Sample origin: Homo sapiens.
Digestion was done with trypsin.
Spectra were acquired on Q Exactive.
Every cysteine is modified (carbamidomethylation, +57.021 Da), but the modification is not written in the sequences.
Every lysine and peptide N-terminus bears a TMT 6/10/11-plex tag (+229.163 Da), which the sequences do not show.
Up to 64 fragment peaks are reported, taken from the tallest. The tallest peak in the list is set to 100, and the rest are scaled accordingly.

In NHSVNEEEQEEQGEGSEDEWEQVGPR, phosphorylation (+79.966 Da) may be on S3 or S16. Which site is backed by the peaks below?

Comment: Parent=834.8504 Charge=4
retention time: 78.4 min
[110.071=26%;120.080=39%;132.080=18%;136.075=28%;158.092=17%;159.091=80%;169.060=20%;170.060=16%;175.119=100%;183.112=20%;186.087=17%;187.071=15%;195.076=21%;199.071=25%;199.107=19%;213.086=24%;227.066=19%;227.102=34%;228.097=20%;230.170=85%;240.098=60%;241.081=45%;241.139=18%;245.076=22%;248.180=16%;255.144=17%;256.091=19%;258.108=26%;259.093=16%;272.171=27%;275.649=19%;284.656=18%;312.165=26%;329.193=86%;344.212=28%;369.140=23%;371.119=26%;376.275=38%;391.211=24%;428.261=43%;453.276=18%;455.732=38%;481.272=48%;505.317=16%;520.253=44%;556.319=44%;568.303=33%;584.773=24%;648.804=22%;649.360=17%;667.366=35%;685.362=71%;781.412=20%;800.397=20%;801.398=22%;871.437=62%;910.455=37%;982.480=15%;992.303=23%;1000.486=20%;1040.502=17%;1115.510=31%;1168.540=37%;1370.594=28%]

There is a fit between b6(2+) at 455.732, b7(2+) at 520.253 and b6 at 910.455 and S16, and none between b6(2+) at 455.732, b7(2+) at 520.253 and b6 at 910.455 and S3. S16 is the modified position, so the peptide reads NHSVNEEEQEEQGEGS(ph)EDEWEQVGPR.

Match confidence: 0.99
Identified fragments:
immonium H	110.071
y1-NH3	158.092
immonium W	159.091
int(GE-H2O)	169.060
y1	175.119
int(QG)	186.087
int(GE)	187.071
int(ED-H2O)	227.066
whole tag	230.170
int(EQ-H2O)	240.098
int(EE-H2O)	241.081
b2(2+)	241.139
int(ED)	245.076
y2-NH3	255.144
int(EQ)	258.108
int(EE)	259.093
y2	272.171
b3-H2O(2+)	275.649
b3(2+)	284.656
y3-NH3	312.165
y3	329.193
b1	344.212
b5(2+)	391.211
y4	428.261
a2	453.276
b6(2+)	455.732
b2	481.272
b7(2+)	520.253
y5	556.319
b3	568.303
b8(2+)	584.773
b9(2+)	648.804
b4-H2O	649.360
b4	667.366
y6	685.362
b5	781.412
y7	871.437
b6	910.455
y8-H2O	982.480
y8	1000.486
y9	1115.510
b8	1168.540
y12-H3PO4	1370.594